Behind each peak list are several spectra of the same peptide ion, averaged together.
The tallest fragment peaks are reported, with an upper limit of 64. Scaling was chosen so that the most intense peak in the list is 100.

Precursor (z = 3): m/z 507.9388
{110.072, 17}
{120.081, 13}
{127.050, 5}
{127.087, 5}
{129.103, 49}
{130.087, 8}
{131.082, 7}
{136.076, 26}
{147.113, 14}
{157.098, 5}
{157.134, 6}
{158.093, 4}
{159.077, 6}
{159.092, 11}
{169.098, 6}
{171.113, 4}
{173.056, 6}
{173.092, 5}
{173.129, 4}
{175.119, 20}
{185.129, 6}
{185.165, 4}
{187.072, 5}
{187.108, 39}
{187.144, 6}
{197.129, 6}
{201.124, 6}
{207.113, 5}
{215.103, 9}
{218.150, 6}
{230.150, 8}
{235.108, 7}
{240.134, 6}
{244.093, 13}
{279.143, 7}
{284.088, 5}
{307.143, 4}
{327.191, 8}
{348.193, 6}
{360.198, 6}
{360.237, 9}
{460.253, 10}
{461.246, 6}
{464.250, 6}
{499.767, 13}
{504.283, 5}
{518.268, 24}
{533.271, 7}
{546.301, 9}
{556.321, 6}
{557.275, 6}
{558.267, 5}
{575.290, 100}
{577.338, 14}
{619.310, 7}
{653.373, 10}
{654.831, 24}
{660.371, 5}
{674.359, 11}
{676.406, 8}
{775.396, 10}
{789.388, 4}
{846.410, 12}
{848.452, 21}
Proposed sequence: TKYALVGDVGGTNAR
Confidence: 99%
Mods: none; Intensity explained: 61%; Backbone bonds with an ion: 11 of 14
What each peak is:
575.290 y6+
129.103 internal VG-CO
187.108 internal DV-CO
136.076 immonium Y
518.268 y5+
848.452 b8+
175.119 y1+
577.338 b5+
846.410 y9+
674.359 y7+
215.103 internal DV
676.406 b6+
230.150 b2+
235.108 internal YA
279.143 y6-H2O++
131.082 internal GT-CO
360.198 y3+
157.134 internal AL-CO
348.193 internal YAL
557.275 y6-H2O+
464.250 b4+
461.246 y4+
173.056 internal GD
185.129 internal AL
159.077 internal GT
157.098 internal VG
207.113 internal YA-CO
558.267 y6-NH3+
789.388 y8+
158.093 y1-NH3+

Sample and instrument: The sample originates from Escherichia coli. Fragmentation was carried out by HCD.